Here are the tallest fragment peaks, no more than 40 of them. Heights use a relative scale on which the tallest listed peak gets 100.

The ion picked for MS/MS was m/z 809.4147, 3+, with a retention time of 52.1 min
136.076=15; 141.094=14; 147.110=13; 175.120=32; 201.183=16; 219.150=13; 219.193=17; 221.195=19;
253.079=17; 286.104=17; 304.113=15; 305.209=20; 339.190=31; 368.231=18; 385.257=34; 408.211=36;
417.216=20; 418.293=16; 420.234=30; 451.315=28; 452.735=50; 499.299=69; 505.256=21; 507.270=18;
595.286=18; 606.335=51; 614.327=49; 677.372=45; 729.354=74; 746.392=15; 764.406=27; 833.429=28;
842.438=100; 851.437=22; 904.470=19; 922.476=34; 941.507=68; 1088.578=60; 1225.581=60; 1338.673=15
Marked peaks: y1 +R 175.120 | y3 +PI 385.257 | y4 +N 499.299 | y5 +D 614.327 | y6 +D 729.354 | y7 +L 842.438 | y8 +V 941.507 | y9 +F 1088.578 | b1 +[+304.2054]-D 420.234 | b2 +S 507.270 | b3 +V 606.335 | b4 +A 677.372 | b5 +S 764.406 | b6 +S 851.437 | b7 +A 922.476 | b10 +STD 1225.581 | b11 +L 1338.673 | y3-NH3 368.231 | b5-H2O 746.392 | b6-H2O 833.429 | b7-H2O 904.470 | internal STD-H2O 286.104 | internal STD 304.113
Best candidate: [+304.2054]-DSVASSASTDLFVLDDNPIR
Confidence: 0.99
PTMs: an iTRAQ 8-plex tag on the N-terminus
Elemental formula: C97[13C]7H168N27[15N]O38
Error: -2.3 ppm
Matched intensity: 71%
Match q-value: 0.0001
Source protein: Leucine rich repeat only protein 3 (A0A2R3SJZ5)
Species: Penaeus vannamei
Cleavage: one end was not made by the enzyme

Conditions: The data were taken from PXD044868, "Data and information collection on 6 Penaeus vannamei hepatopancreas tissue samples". Sample source (organism): Penaeus vannamei. The sample: material: hepatopancreas; treatment: white spot syndrome virus infection; time: 12 h post infection. The peptides come from proteins digested with trypsin. The mass spectrometer was Q Exactive HF.